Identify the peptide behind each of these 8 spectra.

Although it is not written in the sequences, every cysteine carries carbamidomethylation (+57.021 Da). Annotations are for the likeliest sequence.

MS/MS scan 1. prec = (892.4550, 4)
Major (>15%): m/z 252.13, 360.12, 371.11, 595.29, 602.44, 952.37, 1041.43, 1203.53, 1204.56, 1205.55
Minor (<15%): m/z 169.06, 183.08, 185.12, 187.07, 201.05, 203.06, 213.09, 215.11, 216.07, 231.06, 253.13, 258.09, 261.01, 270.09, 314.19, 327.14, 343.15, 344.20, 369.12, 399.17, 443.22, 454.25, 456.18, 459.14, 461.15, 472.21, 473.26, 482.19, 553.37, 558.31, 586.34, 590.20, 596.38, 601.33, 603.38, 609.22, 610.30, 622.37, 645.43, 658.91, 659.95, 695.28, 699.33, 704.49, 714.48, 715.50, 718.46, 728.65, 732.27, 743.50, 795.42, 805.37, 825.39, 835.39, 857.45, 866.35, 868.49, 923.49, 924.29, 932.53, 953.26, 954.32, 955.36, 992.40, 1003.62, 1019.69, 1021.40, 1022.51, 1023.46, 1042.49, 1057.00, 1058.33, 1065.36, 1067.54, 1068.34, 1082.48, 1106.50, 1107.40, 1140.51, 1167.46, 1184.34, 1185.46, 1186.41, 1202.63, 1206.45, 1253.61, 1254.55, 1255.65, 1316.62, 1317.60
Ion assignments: a2 = 203.06, b2-H2O = 213.09, b2 = 231.06, y2 = 252.13, b3 = 360.12, y3 = 399.17, b4 = 459.14, y5 = 595.29, y5 isotope = 596.38, y11++ = 602.44, y12++ = 658.91, y6 = 732.27, y27+++ = 954.32, b9 = 1021.40, y10 = 1106.50, y10 isotope = 1107.40, b10-NH3 = 1167.46, b10 = 1184.34, y11-H2O = 1185.46, y11-H2O isotope = 1186.41, y11 = 1203.53, y11 isotope = 1204.56, y12 = 1316.62, y12 isotope = 1317.60
Plausible peptides:
1. VMEVTFQGEYPATLVSQGAEIIPSGTEHPVFPK[Label:13C(6)15N(2)] [secure, 99%]
Neutral mass: 3565.791 Da

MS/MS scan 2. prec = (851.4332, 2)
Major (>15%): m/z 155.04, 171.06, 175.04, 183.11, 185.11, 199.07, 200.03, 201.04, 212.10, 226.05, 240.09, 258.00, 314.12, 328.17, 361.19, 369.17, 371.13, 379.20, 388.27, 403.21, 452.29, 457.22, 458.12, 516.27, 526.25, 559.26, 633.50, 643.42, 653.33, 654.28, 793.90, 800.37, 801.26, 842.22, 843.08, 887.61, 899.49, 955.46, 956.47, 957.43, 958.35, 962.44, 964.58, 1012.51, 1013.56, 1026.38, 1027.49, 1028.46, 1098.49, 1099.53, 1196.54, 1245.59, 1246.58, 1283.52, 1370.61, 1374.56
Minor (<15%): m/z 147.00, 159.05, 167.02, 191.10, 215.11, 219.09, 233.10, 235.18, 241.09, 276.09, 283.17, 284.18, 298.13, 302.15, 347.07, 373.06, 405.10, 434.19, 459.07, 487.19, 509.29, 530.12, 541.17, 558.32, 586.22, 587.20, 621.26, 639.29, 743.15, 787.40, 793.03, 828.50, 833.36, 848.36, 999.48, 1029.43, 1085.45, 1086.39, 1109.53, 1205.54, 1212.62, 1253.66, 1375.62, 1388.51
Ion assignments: y1-H2O = 167.02, b2-NH3 = 183.11, y1 = 185.11, b2 = 200.03, y2 = 284.18, b3 = 328.17, y4-H2O = 434.19, y4 = 452.29, b4 = 457.22, b5-H2O = 586.22, b5-NH3 = 587.20, y6 = 653.33, y6 isotope = 654.28, y7 = 800.37, y7 isotope = 801.26, y8 = 899.49, y9 = 956.47, y9 isotope = 957.43, y10 = 1027.49, y10 isotope = 1028.46, y11 = 1098.49, y11 isotope = 1099.53, y12 = 1245.59, y12 isotope = 1246.58, y13 = 1374.56, y13 isotope = 1375.62
Plausible peptides:
1. AQQEFAAGVFSNPAVR[Label:13C(6)15N(4)] [secure, 99%]
Neutral mass: 1700.852 Da

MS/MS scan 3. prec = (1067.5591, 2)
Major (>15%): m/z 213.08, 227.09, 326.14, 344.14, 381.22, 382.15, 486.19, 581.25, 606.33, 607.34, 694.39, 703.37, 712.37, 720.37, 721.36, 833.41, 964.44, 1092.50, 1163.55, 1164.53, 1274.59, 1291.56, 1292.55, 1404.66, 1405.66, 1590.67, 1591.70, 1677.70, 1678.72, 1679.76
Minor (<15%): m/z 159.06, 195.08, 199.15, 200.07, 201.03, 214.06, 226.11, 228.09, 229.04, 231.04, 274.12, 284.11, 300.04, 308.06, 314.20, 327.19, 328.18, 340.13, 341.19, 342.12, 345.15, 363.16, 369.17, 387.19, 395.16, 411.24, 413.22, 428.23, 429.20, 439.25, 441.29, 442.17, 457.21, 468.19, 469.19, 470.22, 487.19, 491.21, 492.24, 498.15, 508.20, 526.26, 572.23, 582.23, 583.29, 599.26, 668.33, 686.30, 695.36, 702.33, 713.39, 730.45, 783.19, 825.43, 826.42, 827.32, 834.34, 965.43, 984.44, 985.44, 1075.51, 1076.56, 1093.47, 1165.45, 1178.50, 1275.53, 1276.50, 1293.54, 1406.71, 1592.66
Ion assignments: immonium W = 159.06, b2-H2O = 213.08, b2 = 231.04, y2 = 284.11, b3-H2O = 326.14, b3 = 344.14, y3-H2O = 363.16, y3 = 381.22, y3 isotope = 382.15, a4 = 429.20, b4-H2O = 439.25, b4 = 457.21, y4-H2O = 491.21, y4-NH3 = 492.24, b5-H2O = 526.26, y5 = 606.33, y5 isotope = 607.34, a6 or y6-H2O = 702.33, y6-NH3 or y12++ = 703.37, b6-H2O = 712.37, b6-H2O isotope = 713.39, y6 = 720.37, y6 isotope = 721.36, b6 = 730.45, b7-H2O = 825.43, y7 = 833.41, y7 isotope = 834.34, y8 = 964.44, y8 isotope = 965.43, y9-NH3 = 1075.51, y9-NH3 isotope = 1076.56, y9 = 1092.50, y9 isotope = 1093.47, y10 = 1163.55, y10 isotope = 1164.53, y11-NH3 = 1274.59, y11-NH3 isotope = 1275.53, y11 = 1291.56, y11 isotope = 1292.55, y12 = 1404.66, y12 isotope = 1405.66, y13 = 1590.67, y13 isotope = 1591.70, y14 = 1677.70, y14 isotope = 1678.72
Plausible peptides:
1. ETLISWLQAQMLNPQPEK[Label:13C(6)15N(2)] [secure, 99%]
Neutral mass: 2133.104 Da

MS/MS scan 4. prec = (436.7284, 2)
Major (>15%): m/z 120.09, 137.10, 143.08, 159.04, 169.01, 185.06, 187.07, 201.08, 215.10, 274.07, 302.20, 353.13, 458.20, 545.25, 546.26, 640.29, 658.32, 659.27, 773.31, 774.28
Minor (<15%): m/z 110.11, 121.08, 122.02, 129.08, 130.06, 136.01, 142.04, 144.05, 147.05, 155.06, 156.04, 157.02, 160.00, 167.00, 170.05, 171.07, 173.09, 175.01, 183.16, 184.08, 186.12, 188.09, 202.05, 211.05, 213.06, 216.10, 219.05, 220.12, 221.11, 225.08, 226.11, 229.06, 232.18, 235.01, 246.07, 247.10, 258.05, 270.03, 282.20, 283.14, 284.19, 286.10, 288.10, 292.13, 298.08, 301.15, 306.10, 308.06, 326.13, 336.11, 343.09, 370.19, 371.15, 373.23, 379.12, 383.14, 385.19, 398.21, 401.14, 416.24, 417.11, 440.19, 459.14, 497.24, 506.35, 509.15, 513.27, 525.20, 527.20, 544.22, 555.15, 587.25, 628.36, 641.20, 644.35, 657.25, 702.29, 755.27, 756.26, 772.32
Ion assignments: immonium W = 159.04, y1-H2O = 167.00, y1 = 185.06, a2 = 187.07, b2 = 215.10, y2-H2O = 353.13, y2 = 371.15, y3-H2O = 440.19, y3 = 458.20, y3 isotope = 459.14, y4-H2O = 527.20, y4 = 545.25, y4 isotope = 546.26, y5-H2O = 640.29, y5 = 658.32, y5 isotope = 659.27, y6 = 773.31, y6 isotope = 774.28
Plausible peptides:
1. VDLSSWR[Label:13C(6)15N(4)] [secure, 99%]
Neutral mass: 871.442 Da

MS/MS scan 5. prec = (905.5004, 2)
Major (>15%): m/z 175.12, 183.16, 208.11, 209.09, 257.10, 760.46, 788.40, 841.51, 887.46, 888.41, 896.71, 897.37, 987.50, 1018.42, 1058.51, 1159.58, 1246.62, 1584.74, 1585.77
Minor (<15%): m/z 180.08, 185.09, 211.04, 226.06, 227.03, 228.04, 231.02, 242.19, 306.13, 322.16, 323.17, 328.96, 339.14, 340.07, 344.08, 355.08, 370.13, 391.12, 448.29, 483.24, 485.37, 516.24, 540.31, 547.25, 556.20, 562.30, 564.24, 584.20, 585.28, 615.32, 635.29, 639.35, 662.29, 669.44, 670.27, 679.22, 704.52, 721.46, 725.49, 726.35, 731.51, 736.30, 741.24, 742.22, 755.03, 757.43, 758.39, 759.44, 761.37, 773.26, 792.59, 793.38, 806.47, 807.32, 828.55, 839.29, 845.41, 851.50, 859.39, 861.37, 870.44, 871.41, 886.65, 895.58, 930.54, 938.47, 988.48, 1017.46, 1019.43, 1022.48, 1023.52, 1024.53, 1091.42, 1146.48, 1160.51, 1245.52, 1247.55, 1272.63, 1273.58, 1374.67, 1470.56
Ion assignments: b2-H2O = 208.11, b2 = 226.06, b3-NH3 = 306.13, b5-NH3 or y4-NH3 = 547.25, y4 or b5 = 564.24, y6 = 760.46, y6 isotope = 761.37, b16++ = 828.55, y16++ or y7-H2O = 841.51, y7 = 859.39, p-H2O++ = 896.71, y8 = 930.54, y9 = 987.50, y9 isotope = 988.48, a11 = 1022.48, y10 = 1058.51, y11 = 1159.58, y11 isotope = 1160.51, y12 = 1246.62, y12 isotope = 1247.55, y13 = 1374.67, y15 = 1584.74, y15 isotope = 1585.77
Plausible peptides:
1. QPPIQSTAGAVPVR[Label:13C(6)15N(4)]NEK[Label:13C(6)15N(2)] [secure, 99%]
Neutral mass: 1808.986 Da

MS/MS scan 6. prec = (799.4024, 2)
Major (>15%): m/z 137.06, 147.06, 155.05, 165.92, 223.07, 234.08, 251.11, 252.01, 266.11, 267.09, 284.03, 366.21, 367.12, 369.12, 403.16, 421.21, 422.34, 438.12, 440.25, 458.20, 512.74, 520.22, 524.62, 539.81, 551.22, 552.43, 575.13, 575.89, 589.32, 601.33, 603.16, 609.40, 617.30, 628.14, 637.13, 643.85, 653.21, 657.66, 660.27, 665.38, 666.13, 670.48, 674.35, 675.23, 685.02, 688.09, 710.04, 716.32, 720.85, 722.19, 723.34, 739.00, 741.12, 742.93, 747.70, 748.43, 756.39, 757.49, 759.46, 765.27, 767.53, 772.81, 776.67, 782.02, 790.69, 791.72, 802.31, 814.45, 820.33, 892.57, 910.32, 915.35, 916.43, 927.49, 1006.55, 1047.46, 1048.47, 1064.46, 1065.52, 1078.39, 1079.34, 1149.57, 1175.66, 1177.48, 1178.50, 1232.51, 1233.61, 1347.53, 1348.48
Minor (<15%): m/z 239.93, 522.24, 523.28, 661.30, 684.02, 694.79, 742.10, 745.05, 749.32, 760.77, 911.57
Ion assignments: y1-H2O = 137.06, y1 = 155.05, a2 = 223.07, b2 = 251.11, y2-H2O = 266.11, y2 = 284.03, b3 = 366.21, y3-H2O = 403.16, y3 = 421.21, y3 isotope = 422.34, b9++ = 458.20, y4 = 520.22, b5 = 551.22, b11++ = 589.32, a6 = 660.27, y12++ = 674.35, b6 = 688.09, y13++ = 742.93, p-H2O++ = 790.69, b8 = 802.31, y8 = 910.32, b9 = 915.35, y9 = 1047.46, y9 isotope = 1048.47, b10 = 1078.39, b10 isotope = 1079.34, y10 = 1175.66, b11 = 1177.48, b11 isotope = 1178.50, y11 = 1232.51, y11 isotope = 1233.61, y12 = 1347.53, y12 isotope = 1348.48
Plausible peptides:
1. IHDGQHGGIYVHEK[Label:13C(6)15N(2)] [secure, 99%]
Neutral mass: 1596.790 Da

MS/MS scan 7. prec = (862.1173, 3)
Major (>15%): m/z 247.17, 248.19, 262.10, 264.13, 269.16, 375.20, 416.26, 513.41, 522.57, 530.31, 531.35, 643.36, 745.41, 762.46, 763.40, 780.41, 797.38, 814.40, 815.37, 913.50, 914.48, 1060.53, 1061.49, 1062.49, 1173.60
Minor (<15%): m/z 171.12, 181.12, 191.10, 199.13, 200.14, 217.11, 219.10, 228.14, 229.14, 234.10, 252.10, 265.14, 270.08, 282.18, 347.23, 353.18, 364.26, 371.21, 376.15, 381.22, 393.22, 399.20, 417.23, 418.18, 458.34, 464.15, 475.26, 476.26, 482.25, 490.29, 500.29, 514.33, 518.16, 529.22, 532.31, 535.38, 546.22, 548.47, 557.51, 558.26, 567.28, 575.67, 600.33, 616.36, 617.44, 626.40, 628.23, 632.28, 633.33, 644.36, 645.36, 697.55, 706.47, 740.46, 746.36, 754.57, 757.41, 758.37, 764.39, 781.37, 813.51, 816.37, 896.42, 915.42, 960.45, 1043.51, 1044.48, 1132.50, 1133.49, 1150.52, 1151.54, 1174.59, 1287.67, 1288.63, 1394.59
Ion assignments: b2-H2O or b4++ = 247.17, y2-NH3 = 252.10, y2 = 269.16, b3-NH3 = 347.23, b3 = 364.26, y3-NH3 = 399.20, y3 = 416.26, y3 isotope = 417.23, b4-H2O = 475.26, b4-NH3 = 476.26, y4 = 530.31, b11++ = 575.67, b6-H2O = 633.33, y5 = 643.36, b13++ = 706.47, y6-NH3 = 740.46, y6 = 757.41, b7 = 780.41, b7 isotope = 781.37, y7-NH3 = 797.38, y7 = 814.40, y7 isotope = 815.37, y8-NH3 = 896.42, y8 = 913.50, b9-H2O = 960.45, y9-NH3 = 1043.51, y9-NH3 isotope = 1044.48, y9 = 1060.53, y9 isotope = 1061.49, b11 = 1150.52, b11 isotope = 1151.54, y10 = 1173.60, y10 isotope = 1174.59, y11 = 1287.67, y11 isotope = 1288.63
Plausible peptides:
1. QK[Label:13C(6)15N(2)]VEGTEPTTAFNLFVGNLNFNK[Label:13C(6)15N(2)] [secure, 99%]
Neutral mass: 2583.330 Da

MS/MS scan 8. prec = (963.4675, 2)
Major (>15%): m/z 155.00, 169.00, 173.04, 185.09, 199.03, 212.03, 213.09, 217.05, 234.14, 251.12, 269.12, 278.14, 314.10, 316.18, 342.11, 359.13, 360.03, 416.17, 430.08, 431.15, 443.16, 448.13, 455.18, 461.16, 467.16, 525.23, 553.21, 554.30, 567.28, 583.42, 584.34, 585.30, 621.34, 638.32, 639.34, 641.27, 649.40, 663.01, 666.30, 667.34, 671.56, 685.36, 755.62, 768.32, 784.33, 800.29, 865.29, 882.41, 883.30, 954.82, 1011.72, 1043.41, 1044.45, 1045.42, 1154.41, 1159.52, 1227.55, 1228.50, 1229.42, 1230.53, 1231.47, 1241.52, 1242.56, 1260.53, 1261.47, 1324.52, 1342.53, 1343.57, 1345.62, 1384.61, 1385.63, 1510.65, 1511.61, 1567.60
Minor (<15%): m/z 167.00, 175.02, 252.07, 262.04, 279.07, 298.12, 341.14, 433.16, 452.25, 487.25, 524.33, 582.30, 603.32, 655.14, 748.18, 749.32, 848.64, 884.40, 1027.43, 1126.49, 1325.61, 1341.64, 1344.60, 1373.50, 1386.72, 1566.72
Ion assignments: y1 = 155.00, b2 = 212.03, y2-H2O = 251.12, y2 = 269.12, b3-H2O = 341.14, b3-NH3 = 342.11, b3 = 359.13, y3 or b4 = 416.17, y4 = 487.25, a5 = 525.23, b5 = 553.21, b5 isotope = 554.30, y5-NH3 = 567.28, y5 = 584.34, y5 isotope = 585.30, a6 = 638.32, b6 = 666.30, y6 = 685.36, y14++ = 784.33, y7 = 800.29, b8-NH3 = 865.29, b8 = 882.41, b8 isotope = 883.30, y9-NH3 = 1027.43, y9 = 1044.45, y9 isotope = 1045.42, b10 = 1126.49, y10 = 1159.52, b11 = 1241.52, b11 isotope = 1242.56, y11 = 1260.53, y11 isotope = 1261.47, b12-H2O = 1324.52, b12-H2O isotope = 1325.61, b12 = 1342.53, b12 isotope = 1343.57, y12 = 1373.50, b14 or y13 = 1510.65, y14 = 1567.60
Plausible peptides:
1. PNFGHLTDPFDTPAFNK[Label:13C(6)15N(2)] [secure, 99%]
Neutral mass: 1924.920 Da

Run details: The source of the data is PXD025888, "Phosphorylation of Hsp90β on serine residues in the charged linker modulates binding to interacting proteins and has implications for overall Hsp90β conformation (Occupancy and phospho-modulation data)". The origin of the sample is Homo sapiens. These spectra were measured on Orbitrap Fusion. Expect fragment mass errors of up to 0.5 m/z.